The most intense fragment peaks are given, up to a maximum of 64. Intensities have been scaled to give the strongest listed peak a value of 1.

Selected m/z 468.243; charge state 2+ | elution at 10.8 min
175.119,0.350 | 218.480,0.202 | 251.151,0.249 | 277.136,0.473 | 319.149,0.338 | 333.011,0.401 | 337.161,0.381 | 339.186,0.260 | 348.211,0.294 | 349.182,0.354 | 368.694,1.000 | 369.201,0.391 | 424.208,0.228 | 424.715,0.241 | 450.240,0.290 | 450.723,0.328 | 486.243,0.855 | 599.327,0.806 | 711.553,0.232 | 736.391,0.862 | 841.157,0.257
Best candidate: AQHLHSSR 0.99
Mods: none
Intensity explained: 65%
Bonds covered: 5 of 7
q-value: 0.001
Protein: Transforming growth factor beta-1 proprotein (Tgfb1, P04202)
Protein positions: 268-275
Organism: Mus musculus
Order not shown by the fragments: A1-Q2
Annotation: 175.119 = y1 | 251.151 = int HL | 319.149 = b3-H2O | 337.161 = b3 | 349.182 = y3 | 368.694 = y6++ | 424.208 = y7-NH3++ | 450.240 = b4 | 486.243 = y4 | 599.327 = y5 | 736.391 = y6

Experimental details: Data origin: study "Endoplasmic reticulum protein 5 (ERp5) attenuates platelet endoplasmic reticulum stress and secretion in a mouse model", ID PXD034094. The sample derives from Mus musculus. Sample details: genotype: wild type; material: platelet releasate; treatment: thrombin 0.5 U/ml; time: 5 min; sex: male. The digest was prepared with trypsin. The instrument was Q Exactive HF, and the fragmentation method was HCD.